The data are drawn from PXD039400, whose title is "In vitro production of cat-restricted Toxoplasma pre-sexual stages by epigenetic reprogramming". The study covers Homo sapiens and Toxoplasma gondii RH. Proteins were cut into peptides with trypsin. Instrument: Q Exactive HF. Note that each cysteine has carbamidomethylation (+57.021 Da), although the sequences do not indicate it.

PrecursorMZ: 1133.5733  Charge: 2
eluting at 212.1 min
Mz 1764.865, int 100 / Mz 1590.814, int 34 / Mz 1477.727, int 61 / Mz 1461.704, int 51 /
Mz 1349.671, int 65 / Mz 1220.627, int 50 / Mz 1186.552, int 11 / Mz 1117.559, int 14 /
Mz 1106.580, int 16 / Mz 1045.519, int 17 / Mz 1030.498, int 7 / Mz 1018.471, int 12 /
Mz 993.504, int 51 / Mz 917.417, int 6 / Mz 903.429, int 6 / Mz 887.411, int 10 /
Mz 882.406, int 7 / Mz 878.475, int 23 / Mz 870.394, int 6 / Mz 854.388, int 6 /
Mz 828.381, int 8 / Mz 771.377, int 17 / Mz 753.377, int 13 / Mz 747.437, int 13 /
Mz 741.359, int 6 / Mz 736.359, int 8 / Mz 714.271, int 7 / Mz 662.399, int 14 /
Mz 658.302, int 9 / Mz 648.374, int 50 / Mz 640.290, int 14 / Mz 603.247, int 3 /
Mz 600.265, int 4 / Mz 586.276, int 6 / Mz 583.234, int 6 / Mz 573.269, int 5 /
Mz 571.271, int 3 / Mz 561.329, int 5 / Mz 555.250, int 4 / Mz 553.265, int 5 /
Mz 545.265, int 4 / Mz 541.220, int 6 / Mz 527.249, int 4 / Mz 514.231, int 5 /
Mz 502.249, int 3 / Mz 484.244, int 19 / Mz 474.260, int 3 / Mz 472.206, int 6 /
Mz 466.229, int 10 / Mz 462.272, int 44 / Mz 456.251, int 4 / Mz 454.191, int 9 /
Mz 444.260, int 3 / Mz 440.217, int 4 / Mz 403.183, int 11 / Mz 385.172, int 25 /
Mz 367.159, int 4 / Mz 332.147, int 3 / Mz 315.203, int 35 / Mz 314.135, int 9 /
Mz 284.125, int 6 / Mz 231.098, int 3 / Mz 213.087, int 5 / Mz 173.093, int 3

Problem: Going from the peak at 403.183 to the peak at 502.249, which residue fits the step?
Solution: The step is 99.066; valine (V) has residue mass 99.068 and matches it.

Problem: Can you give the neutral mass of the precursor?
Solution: First m/z − 1.00728, then × 2: 2265.132 Da.

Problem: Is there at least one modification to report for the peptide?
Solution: No, there is none to report.

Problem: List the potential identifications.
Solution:
  ATETVSSLQENIDMVSVFPAK [99%]

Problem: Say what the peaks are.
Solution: y3 = 315.203, y4 = 462.272, y5 = 561.329, y6 = 648.374, y7 = 747.437, y8 = 878.475, y9 = 993.504, y10 = 1106.580, y11 = 1220.627, y12 = 1349.671, y13 = 1477.727, y14 = 1590.814, y16 = 1764.865, b2 = 173.093, b4 = 403.183, b5 = 502.249, y4-H2O = 444.260, b3-H2O = 284.125, b4-H2O = 385.172, b5-H2O = 484.244, b6-H2O = 571.271, b7-H2O = 658.302, b8-H2O = 771.377, int TE-H2O = 213.087, int TE = 231.098

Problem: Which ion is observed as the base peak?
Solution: The ion y16 gives the peak at m/z 1764.865; it corresponds to the last 16 residues (SSLQENIDMVSVFPAK), charge 1+.

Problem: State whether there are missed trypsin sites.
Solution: It has none.

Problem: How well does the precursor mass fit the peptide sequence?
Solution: The theoretical m/z is 1133.5672, which gives an error of +5.4 ppm.